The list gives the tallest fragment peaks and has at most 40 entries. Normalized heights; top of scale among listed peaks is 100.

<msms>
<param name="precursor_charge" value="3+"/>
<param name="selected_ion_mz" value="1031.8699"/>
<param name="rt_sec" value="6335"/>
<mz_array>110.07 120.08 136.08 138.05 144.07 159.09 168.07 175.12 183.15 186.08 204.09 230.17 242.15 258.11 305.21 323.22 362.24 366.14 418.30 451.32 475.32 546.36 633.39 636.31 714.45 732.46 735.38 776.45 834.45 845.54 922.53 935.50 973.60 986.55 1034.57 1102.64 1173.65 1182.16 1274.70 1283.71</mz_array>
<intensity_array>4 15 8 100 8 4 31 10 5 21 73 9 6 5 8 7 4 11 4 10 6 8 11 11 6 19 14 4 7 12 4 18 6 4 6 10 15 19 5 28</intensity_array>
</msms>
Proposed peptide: (+304.21)-GIASVLQELN(+730.26)VTVVTSLC(+57.02)R
Estimated probability: 90%
Modifications: a TMTpro tag on the N-terminus, an N-glycan of composition HexNAc2Hex2 on N10 and carbamidomethylation on C18; Chemical formula: C124[13C]7H226N28[15N]2O52S; Bonds covered: 14 of 18; Taxon: Homo sapiens; Observed mass: 3092.588 Da
Identified fragments:
- 138.05: HexNAc fragment oxonium
- 144.07: HexNAc fragment oxonium
- 168.07: HexNAc-2H2O oxonium
- 175.12: y1+
- 186.08: HexNAc-H2O oxonium
- 204.09: HexNAc oxonium
- 242.15: LQ internal
- 258.11: QE internal
- 305.21: cleaved tag
- 362.24: b1+
- 366.14: HexHexNAc oxonium
- 475.32: b2+
- 546.36: b3+
- 633.39: b4+
- 636.31: y5+
- 714.45: b5-H2O+
- 732.46: b5+
- 735.38: y6+
- 834.45: y7+
- 845.54: b6+
- 935.50: y8+
- 973.60: b7+
- 1034.57: y9+
- 1102.64: b8+
- 1182.16: Y0++
- 1283.71: Y1++

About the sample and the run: The sample analysed here came from Homo sapiens. Proteins were cut into peptides with trypsin. For these measurements the instrument was Orbitrap Exploris 480 and fragmentation was done by HCD.